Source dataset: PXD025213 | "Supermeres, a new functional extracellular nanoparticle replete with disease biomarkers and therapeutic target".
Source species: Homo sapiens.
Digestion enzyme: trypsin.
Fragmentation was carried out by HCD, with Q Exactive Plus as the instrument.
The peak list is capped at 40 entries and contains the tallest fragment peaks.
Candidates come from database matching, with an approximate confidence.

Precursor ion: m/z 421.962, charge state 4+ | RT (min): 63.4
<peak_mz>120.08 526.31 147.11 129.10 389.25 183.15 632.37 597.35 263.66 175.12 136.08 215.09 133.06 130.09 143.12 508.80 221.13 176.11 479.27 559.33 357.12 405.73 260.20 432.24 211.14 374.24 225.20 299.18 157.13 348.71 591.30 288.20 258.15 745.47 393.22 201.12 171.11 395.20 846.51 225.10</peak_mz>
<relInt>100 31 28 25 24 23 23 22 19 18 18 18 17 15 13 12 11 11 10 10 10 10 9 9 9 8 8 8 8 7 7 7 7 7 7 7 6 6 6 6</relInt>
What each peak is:
120.08,immonium F
143.12,int(VA-CO)
171.11,int(VA)
175.12,y1
176.11,y4+++
225.10,int(SH)
263.66,y4++
288.20,y2
299.18,y5++
348.71,y6++
389.25,y3
405.73,y7++
432.24,y11+++
479.27,y8++
526.31,y4
597.35,y5
Possible peptides: {"DQM(+15.99)SHLFNVAHTLR": "99%"}
Formula: C72H113N23O22S; Monoisotopic mass: 1683.8151 Da; Protein match: Multifunctional protein CAD (CAD, P27708); Location: 1935-1948; Residues whose order the peaks leave open: D1-M3, S4-L6